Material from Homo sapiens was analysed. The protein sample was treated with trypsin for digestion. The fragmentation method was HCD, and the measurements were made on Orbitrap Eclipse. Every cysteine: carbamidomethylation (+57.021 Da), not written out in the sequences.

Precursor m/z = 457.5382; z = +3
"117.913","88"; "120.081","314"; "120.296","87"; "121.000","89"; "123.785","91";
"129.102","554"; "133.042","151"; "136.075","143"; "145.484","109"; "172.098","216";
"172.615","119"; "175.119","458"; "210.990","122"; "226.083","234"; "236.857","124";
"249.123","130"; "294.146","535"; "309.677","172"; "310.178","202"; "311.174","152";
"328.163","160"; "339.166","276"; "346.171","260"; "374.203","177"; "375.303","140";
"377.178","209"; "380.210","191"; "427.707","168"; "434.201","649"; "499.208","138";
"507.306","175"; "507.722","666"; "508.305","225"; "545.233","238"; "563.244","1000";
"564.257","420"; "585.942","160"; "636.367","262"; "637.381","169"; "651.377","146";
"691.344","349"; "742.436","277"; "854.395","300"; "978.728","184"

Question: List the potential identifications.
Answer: ENLCYKEGSDR
Confidence in the match: secure, 99%

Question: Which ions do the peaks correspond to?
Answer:
mz,ion
175.119,y1
377.178,y3
434.201,y4
563.244,y5
691.344,y6
346.171,y6(2+)
854.395,y7
427.707,y7(2+)
507.722,y8(2+)
564.257,y9(2+)
545.233,y5-H2O
499.208,y8-NH3(2+)
226.083,b2-H2O
339.166,b3-H2O
133.042,immonium C(cam)
136.075,immonium Y

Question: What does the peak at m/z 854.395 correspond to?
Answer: Peak at m/z 854.395, assigned y7: the last 7 residues (YKEGSDR), charge 1+.

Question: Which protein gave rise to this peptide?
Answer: Cysteine-rich secretory protein LCCL domain-containing 1 (CRISPLD1, Q9H336), residues 237 to 247.

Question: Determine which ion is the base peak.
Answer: The peak at m/z 563.244 is y5: the last 5 residues (EGSDR), charge 1+.

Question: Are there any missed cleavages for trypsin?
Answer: 1 missed, following K6.